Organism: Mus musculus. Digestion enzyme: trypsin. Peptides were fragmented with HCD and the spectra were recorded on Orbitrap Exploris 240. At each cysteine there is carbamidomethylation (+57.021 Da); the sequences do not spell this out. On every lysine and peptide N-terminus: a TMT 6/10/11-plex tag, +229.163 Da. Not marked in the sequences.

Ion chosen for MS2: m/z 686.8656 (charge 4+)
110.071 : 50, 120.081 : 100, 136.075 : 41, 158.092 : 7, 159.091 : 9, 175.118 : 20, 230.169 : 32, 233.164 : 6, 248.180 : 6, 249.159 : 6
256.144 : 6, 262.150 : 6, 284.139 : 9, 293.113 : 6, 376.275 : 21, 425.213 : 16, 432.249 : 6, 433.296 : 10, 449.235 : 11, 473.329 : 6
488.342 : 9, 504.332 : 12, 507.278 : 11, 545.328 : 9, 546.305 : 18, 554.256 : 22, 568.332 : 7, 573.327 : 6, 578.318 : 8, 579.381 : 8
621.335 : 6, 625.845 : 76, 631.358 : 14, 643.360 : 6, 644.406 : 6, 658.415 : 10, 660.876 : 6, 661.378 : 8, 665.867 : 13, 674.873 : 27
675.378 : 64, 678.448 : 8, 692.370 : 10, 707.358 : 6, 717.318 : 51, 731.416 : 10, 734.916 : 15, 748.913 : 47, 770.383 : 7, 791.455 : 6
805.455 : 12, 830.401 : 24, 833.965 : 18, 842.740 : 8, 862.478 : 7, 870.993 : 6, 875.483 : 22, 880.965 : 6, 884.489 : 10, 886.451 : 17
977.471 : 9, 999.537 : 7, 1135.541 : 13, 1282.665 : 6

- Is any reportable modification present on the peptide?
  Modifications to report: none.

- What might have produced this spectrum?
  NYAEAKDVFLGTFLYEYSR [99%]

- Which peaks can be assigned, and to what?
  y1 = 175.12 | y2 = 262.15 | y3 = 425.21 | y4 = 554.26 | y5 = 717.32 | y6 = 830.40 | y7 = 977.47 | y9 = 1135.54 | b2 = 507.28 | b3 = 578.32 | b4 = 707.36 | b6^2 = 568.33 | b7^2 = 625.85 | b8^2 = 675.38 | b9^2 = 748.91 | b10^2 = 805.46 | b11^2 = 833.97 | b12^2 = 884.49 | y1-NH3 = 158.09 | b12-H2O^2 = 875.48 | int(YE) = 293.11 | immonium F = 120.08 | immonium Y = 136.08 | whole tag = 230.17

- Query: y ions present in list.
  y1, y2, y3, y4, y5, y6, y7 and y9.

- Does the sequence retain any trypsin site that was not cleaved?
  n = 1; after K6.